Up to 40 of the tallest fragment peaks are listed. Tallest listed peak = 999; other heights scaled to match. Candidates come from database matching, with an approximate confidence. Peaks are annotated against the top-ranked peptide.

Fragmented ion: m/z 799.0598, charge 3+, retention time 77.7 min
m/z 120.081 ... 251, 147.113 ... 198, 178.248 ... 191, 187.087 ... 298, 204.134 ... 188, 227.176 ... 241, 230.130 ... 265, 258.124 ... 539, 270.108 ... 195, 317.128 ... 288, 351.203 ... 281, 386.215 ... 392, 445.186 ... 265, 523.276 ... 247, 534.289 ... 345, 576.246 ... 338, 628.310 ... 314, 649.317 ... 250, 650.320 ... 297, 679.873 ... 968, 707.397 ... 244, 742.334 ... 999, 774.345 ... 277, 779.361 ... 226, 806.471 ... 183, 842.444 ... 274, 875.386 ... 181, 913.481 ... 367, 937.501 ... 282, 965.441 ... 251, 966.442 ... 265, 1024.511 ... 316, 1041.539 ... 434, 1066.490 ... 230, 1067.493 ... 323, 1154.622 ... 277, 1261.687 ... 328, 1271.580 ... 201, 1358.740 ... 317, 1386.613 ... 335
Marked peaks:
120.08	immonium F
230.13	a2
258.12	b2
386.22	y3
523.28	y4
679.87	y12(2+)
707.40	y6
806.47	y7
937.50	y8
1261.69	y11
1358.74	y12
Best hit: AWFSQESSNPPQVMVALHPNR (0.90)
Chemical formula: C106H159N31O31S
Precursor error: +1.5 ppm
Matched intensity: 32%
Bonds covered: 8 of 20
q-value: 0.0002
Specificity: one end was not made by the enzyme

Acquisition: The sample was taken from Moorella thermoacetica ATCC 39073. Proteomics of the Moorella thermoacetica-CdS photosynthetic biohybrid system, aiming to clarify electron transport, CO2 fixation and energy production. Protease used: trypsin. Instrument = Orbitrap Fusion Lumos; fragmentation = HCD.